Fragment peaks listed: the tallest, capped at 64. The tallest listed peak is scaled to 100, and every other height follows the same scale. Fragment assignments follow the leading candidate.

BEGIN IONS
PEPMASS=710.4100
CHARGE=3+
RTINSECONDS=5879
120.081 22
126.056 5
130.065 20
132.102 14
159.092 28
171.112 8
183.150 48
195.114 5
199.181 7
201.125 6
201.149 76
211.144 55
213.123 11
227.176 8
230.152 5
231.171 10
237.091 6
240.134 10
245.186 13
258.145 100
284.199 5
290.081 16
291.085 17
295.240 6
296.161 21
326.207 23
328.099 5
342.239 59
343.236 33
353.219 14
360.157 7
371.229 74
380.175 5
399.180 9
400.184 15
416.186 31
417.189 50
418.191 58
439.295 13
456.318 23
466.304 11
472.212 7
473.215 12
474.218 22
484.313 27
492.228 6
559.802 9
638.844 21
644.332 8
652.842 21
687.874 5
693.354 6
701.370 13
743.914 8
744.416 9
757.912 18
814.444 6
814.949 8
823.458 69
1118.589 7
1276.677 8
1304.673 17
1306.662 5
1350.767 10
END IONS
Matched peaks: 132.10 y1 +L, 245.19 y2 +L, 342.24 y3 +P, 1350.77 y11, 823.46 y14 2+ +PPT, 258.15 b3 +SGL, 371.23 b4 +L, 484.31 b5 +L, 227.18 y2-H2O, 814.95 y14-NH3 2+, 240.13 b3-H2O, 353.22 b4-H2O, 466.30 b5-H2O, 230.15 a3, 343.24 a4, 456.32 a5, 284.20 GLL internal, 296.16 PPT internal, 159.09 imm. W
Assignment: SGLLLPPTPILRDNNWPLL (confidence 90%)
PTMs: none; Calculated mass: 2128.2045 Da; Measured neutral mass: 2128.208 Da; Peptide ends: one end was not made by the enzyme

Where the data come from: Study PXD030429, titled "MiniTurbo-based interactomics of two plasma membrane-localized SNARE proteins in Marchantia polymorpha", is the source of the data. Biological source: Marchantia polymorpha. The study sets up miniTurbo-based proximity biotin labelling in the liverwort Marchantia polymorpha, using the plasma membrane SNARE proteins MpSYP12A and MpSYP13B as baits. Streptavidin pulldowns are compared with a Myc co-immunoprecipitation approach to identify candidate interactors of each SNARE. Enzyme: trypsin. The measurements used Q Exactive as the mass spectrometer and HCD for fragmentation.